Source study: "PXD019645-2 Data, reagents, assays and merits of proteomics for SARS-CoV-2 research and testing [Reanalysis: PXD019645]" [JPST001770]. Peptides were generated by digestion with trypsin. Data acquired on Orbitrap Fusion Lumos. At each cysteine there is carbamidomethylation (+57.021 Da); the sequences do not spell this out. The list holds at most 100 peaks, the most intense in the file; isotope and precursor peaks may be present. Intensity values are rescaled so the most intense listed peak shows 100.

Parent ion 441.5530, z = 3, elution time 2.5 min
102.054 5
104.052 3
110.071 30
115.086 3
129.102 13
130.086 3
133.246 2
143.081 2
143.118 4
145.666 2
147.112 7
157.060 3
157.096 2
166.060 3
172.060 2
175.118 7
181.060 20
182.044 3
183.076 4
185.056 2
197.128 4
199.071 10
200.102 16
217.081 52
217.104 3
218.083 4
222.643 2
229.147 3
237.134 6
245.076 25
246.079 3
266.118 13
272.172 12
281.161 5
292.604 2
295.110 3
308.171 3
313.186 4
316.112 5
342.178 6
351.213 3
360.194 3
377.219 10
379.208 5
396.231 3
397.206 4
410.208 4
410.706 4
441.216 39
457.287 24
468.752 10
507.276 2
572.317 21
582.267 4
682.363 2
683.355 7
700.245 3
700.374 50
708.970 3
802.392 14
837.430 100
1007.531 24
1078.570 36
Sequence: DEAAVHQDGKPR
Posterior probability: 0.99
Mods: none | Calculated monoisotopic mass: 1321.6375 Da | Explained intensity: 66% | Backbone bonds with an ion: 9 of 11 | Order not shown by the fragments: D1-E2, G9-K10
Ion assignments: 102.054: E immonium, 110.071: H immonium, 115.086: internal-AA-CO, 143.081: internal-AA, 175.118: y1, 217.081: a2, 218.083: a2 isotope, 229.147: y4^2, 237.134: internal-VH, 245.076: b2, 246.079: b2 isotope, 272.172: y2, 308.171: internal-AVH, 316.112: b3, 342.178: y6-NH3^2, 360.194: y10^3, 379.208: internal-AAVH, 410.706: y7-NH3^2, 457.287: y4, 468.752: y8^2, 572.317: y5, 682.363: y6-H2O, 700.374: y6, 837.430: y7, 1007.531: y9, 1078.570: y10